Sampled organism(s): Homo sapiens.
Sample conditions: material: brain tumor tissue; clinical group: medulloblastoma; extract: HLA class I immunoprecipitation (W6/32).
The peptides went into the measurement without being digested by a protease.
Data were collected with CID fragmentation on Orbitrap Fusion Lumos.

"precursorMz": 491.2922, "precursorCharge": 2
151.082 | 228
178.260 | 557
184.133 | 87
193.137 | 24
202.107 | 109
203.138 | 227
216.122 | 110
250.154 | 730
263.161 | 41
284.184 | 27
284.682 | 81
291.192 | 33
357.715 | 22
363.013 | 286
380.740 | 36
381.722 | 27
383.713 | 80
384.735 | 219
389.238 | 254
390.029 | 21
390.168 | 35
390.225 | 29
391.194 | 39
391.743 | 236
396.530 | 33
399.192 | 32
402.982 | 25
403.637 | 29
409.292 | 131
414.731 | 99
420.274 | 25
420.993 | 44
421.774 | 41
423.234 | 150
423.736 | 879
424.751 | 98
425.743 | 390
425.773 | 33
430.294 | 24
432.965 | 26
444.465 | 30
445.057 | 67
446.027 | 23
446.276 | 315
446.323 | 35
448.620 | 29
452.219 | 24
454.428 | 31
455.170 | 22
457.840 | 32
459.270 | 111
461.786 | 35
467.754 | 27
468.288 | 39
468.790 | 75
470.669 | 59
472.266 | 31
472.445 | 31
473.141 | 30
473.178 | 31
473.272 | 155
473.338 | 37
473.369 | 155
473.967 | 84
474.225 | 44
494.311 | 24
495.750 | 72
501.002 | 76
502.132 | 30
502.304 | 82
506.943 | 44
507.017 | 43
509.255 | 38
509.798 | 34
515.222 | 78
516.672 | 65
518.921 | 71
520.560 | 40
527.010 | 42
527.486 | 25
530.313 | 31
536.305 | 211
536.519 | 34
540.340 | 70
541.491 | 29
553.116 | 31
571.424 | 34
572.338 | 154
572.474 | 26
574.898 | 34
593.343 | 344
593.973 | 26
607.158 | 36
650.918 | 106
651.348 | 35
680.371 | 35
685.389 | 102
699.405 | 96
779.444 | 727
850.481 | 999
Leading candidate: KAFVFSVAL
Confidence: 99%
Elemental formula: C49H76N10O11
Calculated mass: 980.5695 Da
Explained intensity: 32%
Backbone bonds with an ion: 5 of 8
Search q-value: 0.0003
From protein: UPF0547 protein C16orf87 (C16orf87, Q6PH81)
Organism: Homo sapiens
Precursor neutral mass: 980.570 Da
Explained peaks:
m/z 203.138: y2
m/z 389.238: y4
m/z 390.225: b7 2+
m/z 425.743: b8 2+
m/z 446.276: b4
m/z 536.305: y5
m/z 593.343: b5
m/z 680.371: b6
m/z 779.444: b7
m/z 850.481: b8